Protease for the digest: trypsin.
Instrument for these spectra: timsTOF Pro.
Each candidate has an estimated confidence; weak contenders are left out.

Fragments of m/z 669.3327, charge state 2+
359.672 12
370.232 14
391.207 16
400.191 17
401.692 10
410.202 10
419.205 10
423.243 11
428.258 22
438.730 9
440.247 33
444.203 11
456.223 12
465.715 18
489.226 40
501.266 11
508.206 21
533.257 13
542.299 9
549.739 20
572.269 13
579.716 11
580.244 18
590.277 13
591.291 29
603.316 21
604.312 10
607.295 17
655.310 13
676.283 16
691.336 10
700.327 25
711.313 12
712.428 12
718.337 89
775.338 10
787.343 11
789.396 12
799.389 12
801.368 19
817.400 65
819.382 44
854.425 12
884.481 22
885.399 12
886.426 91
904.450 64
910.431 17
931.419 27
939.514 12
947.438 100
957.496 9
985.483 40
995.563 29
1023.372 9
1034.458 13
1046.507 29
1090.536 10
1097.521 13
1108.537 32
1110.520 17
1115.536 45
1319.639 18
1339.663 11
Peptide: TQPLYDTQVSVS
Chance of being right: 0.99
PTMs: none | Chemical formula: C58H92N14O22 | Theoretical neutral mass: 1336.6511 Da | Cleavages seen: 7 of 11 | Observed mass: 1336.651 Da | Termini: one end was not made by the enzyme | Order not fixed by the main ion series: T1-Q2, P3-L4, S10-S12
Peak identities: y10 at 1108.537 | b4 at 440.247 | b5 at 603.316 | b6 at 718.337 | b7 at 819.382 | b8 at 947.438 | b9 at 1046.507 | y5-H2O at 501.266 | y10-H2O at 1090.536 | b6-H2O at 700.327 | b7-H2O at 801.368 | b10-H2O at 1115.536 | int(DTQV) at 444.203 | int(PLYDT) at 590.277